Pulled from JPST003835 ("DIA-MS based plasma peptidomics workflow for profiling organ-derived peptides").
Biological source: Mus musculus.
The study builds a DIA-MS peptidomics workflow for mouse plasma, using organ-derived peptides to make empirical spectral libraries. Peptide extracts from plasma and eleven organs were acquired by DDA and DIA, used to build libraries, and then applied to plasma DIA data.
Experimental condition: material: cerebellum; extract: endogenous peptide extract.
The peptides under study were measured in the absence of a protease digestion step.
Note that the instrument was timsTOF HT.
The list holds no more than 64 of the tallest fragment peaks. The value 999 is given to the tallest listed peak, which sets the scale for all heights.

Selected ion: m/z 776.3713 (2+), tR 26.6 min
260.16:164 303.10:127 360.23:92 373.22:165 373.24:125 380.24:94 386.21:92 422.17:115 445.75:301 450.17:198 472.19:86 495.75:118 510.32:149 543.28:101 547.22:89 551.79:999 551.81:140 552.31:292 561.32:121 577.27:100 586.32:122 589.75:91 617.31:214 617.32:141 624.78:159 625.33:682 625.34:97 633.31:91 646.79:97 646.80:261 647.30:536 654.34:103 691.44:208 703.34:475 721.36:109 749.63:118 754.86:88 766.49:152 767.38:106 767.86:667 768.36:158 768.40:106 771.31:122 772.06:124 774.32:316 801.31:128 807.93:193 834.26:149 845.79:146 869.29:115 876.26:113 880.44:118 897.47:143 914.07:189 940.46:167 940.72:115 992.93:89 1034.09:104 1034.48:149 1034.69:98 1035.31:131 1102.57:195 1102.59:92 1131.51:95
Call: (+42.01)-MEFPDHSRHLLQ [very high, 99%]
Mods: acetylation on the N-terminus
Formula: C68H102N20O20S
Theoretical neutral mass: 1550.7300 Da
Precursor error: -1.3 ppm
Share of listed intensity explained: 40%
Bonds covered: 7 of 11
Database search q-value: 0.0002
Organism: Mus musculus
Observed mass: 1550.728 Da
Order not shown by the fragments: M1-E2, H6-H9
Explained peaks:
551.79 y9(2+)
625.33 y10(2+)
767.86 prec-NH3(2+)
703.34 b11(2+)
445.75 y7(2+)
646.80 b10(2+)
450.17 b3
1102.57 y9
260.16 y2
303.10 b2
373.24 y3
422.17 a3
767.38 prec-H2O(2+)
543.28 y9-NH3(2+)
547.22 b4